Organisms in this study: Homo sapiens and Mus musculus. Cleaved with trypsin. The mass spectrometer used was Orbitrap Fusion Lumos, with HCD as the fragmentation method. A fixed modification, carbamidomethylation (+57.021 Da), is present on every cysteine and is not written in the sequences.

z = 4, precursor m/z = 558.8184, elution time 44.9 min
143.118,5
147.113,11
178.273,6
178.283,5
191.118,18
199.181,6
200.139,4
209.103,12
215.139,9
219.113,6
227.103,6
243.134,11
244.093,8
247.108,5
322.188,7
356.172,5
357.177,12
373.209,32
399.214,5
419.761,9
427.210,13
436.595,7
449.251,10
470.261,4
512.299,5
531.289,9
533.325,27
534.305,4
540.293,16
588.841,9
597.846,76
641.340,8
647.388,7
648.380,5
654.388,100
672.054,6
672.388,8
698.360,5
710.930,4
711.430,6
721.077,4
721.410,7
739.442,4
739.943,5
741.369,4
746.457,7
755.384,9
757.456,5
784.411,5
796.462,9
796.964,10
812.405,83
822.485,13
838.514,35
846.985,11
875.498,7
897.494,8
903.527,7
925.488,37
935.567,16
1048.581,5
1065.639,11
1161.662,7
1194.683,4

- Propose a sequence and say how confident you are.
  AFAHITGGGLLENIPRVLPEK (confidence 99%)

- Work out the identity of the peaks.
    147.113 y1+
  373.209 y3+
  838.514 y7+
  419.761 y7++
  1065.639 y9+
  533.325 y9++
  1194.683 y10+
  597.846 y10++
  654.388 y11++
  436.595 y11+++
  710.930 y12++
  739.442 y13++
  512.299 y14+++
  796.462 y15++
  846.985 y16++
  903.527 y17++
  648.380 y18+++
  672.054 y19+++
  721.077 y20+++
  219.113 b2+
  427.210 b4+
  540.293 b5+
  641.340 b6+
  698.360 b7+
  755.384 b8+
  812.405 b9+
  925.488 b10+
  588.841 y10-H2O++
  191.118 a2+
  399.214 a4+
  784.411 a9+
  897.494 a10+
  209.103 internal AH
  215.139 internal IT
  227.103 internal PE
  243.134 internal LE
  244.093 internal EN
  322.188 internal AHI
  356.172 internal FAH
  357.177 internal LEN
  470.261 internal LLEN
  672.388 y19+++ iso1
  711.430 y12++ iso1
  721.410 y20+++ iso1
  739.943 y13++ iso1
  796.964 y15++ iso1

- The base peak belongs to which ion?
  Assignment for m/z 654.388: y11++, i.e. the last 11 residues (LENIPRVLPEK), charge 2+.